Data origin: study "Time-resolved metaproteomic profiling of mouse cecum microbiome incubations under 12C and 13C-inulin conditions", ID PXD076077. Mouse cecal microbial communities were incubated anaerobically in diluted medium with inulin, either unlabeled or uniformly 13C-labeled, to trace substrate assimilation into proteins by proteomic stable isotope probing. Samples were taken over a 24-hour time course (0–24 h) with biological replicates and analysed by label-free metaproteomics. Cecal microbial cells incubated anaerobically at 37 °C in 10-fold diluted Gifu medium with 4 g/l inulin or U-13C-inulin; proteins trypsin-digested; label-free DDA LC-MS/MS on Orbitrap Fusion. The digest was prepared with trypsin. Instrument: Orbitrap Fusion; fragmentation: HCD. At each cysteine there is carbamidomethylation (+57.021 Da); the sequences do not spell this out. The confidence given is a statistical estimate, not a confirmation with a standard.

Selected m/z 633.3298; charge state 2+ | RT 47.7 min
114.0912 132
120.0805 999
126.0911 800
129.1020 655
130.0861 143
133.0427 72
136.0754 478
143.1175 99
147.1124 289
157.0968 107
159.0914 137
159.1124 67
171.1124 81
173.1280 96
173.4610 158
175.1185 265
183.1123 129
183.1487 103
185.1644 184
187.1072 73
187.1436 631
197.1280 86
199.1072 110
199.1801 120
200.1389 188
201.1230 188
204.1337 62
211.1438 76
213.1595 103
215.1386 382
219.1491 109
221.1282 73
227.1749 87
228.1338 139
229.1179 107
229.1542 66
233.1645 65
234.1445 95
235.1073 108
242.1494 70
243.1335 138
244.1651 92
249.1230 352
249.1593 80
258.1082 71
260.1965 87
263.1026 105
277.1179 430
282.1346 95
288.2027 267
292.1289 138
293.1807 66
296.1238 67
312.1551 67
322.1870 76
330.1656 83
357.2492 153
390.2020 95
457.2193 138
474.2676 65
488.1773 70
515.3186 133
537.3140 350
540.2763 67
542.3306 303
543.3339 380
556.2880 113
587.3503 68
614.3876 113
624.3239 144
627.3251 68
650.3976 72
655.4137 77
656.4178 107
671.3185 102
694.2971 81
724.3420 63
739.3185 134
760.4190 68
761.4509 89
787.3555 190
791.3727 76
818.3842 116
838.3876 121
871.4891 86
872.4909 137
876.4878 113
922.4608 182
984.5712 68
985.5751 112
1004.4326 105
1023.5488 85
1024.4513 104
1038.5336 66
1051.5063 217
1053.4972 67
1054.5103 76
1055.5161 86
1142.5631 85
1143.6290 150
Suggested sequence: QNFDFVGTPIK (99%)
Modifications: none | Calculated monoisotopic mass: 1264.6452 Da | Explained intensity: 20% | Bonds covered: 8 of 10 | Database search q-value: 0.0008 | Order taken from the database: Q1-N2, G7-T8
Peak labels: {"147.1124": "y1", "260.1965": "y2", "357.2492": "y3", "515.3186": "y5", "614.3876": "y6", "761.4509": "y7", "876.4878": "y8", "1023.5488": "y9", "129.1020": "y1-H2O", "130.0861": "y1-NH3", "249.1593": "y5-H2O 2+", "488.1773": "b4-NH3", "624.3239": "precursor-H2O 2+", "120.0805": "immonium F"}